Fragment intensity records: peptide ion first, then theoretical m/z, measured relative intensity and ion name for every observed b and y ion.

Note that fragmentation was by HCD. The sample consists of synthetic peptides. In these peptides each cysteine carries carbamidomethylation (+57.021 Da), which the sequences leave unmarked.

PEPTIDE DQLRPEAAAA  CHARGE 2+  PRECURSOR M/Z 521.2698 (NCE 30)
161.092[44] (y2)
232.129[3] (y3)
244.093[15] (b2)
357.177[2] (b3)
370.190[4] (b6 2+)
405.709[27] (b7 2+)
441.227[60] (b8 2+)
476.746[19] (b9 2+)
513.278[12] (b4)
529.262[3] (y6)
610.331[2] (b5)
685.363[7] (y7)
739.373[11] (b6)
798.447[13] (y8)
810.410[39] (b7)
881.448[100] (b8)
952.485[13] (b9)

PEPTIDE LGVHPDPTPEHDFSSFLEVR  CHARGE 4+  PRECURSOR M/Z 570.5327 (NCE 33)
171.113[12] (b2)
175.119[25] (y1)
258.661[7] (y4 2+)
274.187[77] (y2)
310.164[11] (b6 2+)
332.195[2] (y5 2+)
358.690[2] (b7 2+)
403.230[100] (y3)
407.240[39] (b4)
516.314[93] (y4)
590.791[6] (b11 2+)
618.804[26] (y10 2+)
619.320[63] (b6)
648.304[40] (b12 2+)
663.382[23] (y5)
670.650[2] (y17 3+)
716.373[8] (b7)
721.839[18] (b13 2+)
722.680[5] (y19 3+)
731.852[34] (y12 2+)
750.414[17] (y6)
765.355[10] (b14 2+)
782.376[7] (y13 2+)
808.871[10] (b15 2+)
817.420[11] (b8)
830.902[13] (y14 2+)
837.446[18] (y7)
888.415[2] (y15 2+)
936.942[7] (y16 2+)
984.515[18] (y8)
1043.516[12] (b10)
1099.542[19] (y9)
1180.575[2] (b11)
1236.601[5] (y10)
1365.643[2] (y11)
1462.696[5] (y12)

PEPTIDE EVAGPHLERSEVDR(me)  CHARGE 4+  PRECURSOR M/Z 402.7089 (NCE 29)
189.135[13] (y1)
304.162[1] (y2)
385.535[59] (y9 3+)
388.206[6] (y6 2+)
403.230[7] (y3)
417.886[60] (y10 3+)
436.893[77] (y11 3+)
452.728[17] (y7 2+)
460.572[100] (y12 3+)
493.595[2] (y13 3+)
509.270[65] (y8 2+)
532.273[3] (y4)
577.799[64] (y9 2+)
619.305[5] (y5)
626.326[19] (y10 2+)
654.836[14] (y11 2+)
690.355[3] (y12 2+)

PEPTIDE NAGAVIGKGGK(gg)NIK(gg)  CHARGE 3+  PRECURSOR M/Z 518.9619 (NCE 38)
186.087[75] (b2)
243.109[35] (b3)
261.156[100] (y1)
314.146[20] (b4)
374.240[27] (y2)
413.214[4] (b5)
486.783[15] (y7 2+)
488.283[8] (y3)
515.294[15] (y8 2+)
571.836[22] (y9 2+)
621.370[5] (y10 2+)
656.888[7] (y11 2+)
685.399[6] (y12 2+)
730.421[28] (y4)
787.442[17] (y5)
844.464[23] (y6)
972.559[24] (y7)
1029.580[53] (y8)
1142.664[16] (y9)

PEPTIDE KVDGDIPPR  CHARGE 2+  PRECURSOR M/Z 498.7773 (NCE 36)
175.119[13] (y1)
228.171[6] (b2)
272.172[6] (y2)
343.198[5] (b3)
369.224[41] (y3)
482.309[100] (y4)
515.246[5] (b5)
597.336[4] (y5)
628.330[3] (b6)
654.357[37] (y6)
769.384[85] (y7)
868.452[45] (y8)

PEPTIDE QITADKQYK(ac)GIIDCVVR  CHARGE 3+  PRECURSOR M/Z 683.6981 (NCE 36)
175.119[31] (y1)
242.150[11] (b2)
274.187[3] (y2)
343.198[2] (b3)
373.256[6] (y3)
533.286[62] (y4)
648.313[51] (y5)
657.357[2] (b6)
760.916[3] (y12 2+)
761.397[66] (y6)
818.430[3] (y13 2+)
874.482[18] (y7)
904.472[7] (y15 2+)
931.503[100] (y8)
948.479[15] (b8)
1101.609[36] (y9)
1264.672[32] (y10)
1392.730[12] (y11)

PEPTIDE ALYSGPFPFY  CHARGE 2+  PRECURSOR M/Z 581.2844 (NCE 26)
182.081[89] (y1)
185.128[24] (b2)
329.150[27] (y2)
426.202[100] (y3)
727.345[9] (y6)
736.366[37] (b7)
814.377[8] (y7)
977.440[17] (y8)
980.488[34] (b9)

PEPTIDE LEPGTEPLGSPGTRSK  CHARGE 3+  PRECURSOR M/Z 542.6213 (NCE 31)
147.113[3] (y1)
243.134[28] (b2)
323.188[32] (y6 2+)
366.704[5] (y7 2+)
395.214[3] (y8 2+)
451.756[1] (y9 2+)
498.256[1] (b5)
500.283[22] (y10 2+)
548.315[7] (y5)
564.804[3] (y11 2+)
615.328[5] (y12 2+)
643.839[14] (y13 2+)
645.368[38] (y6)
692.365[100] (y14 2+)
732.400[5] (y7)
740.376[2] (b15 2+)
756.886[3] (y15 2+)
789.421[20] (y8)
902.505[4] (y9)
999.558[35] (y10)
1128.601[2] (y11)
1286.670[2] (y13)

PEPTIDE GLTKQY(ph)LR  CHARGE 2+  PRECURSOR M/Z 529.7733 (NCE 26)
171.113[12] (b2)
175.119[14] (y1)
272.160[8] (b3)
288.203[4] (y2)
394.197[37] (y5 2+)
400.255[2] (b4)
444.721[100] (y6 2+)
501.263[10] (y7 2+)
528.314[6] (b5)
531.233[17] (y3)
659.291[40] (y4)
771.344[2] (b6)
787.386[17] (y5)
884.428[3] (b7)
888.434[16] (y6)

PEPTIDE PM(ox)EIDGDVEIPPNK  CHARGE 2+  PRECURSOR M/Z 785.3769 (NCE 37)
147.113[2] (y1)
245.095[23] (b2)
261.156[7] (y2)
358.208[28] (y3)
374.138[19] (b3)
455.261[100] (y4)
487.222[7] (b4)
568.345[2] (y5)
602.249[7] (b5)
774.297[11] (b7)
968.505[2] (y9)
1002.408[2] (b9)
1083.532[5] (y10)

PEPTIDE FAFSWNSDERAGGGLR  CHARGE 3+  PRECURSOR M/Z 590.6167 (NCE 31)
175.119[5] (y1)
219.113[24] (b2)
343.706[3] (y7 2+)
366.181[2] (b3)
408.228[20] (y8 2+)
459.267[2] (y5)
465.741[2] (y9 2+)
509.257[6] (y10 2+)
530.305[2] (y6)
566.279[24] (y11 2+)
659.318[46] (y12 2+)
702.834[82] (y13 2+)
776.369[100] (y14 2+)
811.887[31] (y15 2+)
815.448[2] (y8)

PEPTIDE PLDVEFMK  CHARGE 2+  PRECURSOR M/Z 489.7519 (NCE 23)
147.113[9] (y1)
211.144[36] (b2)
278.153[3] (y2)
326.171[11] (b3)
425.222[8] (y3)
554.264[10] (y4)
653.333[10] (y5)
701.350[7] (b6)
768.360[100] (y6)
832.391[4] (b7)
881.444[40] (y7)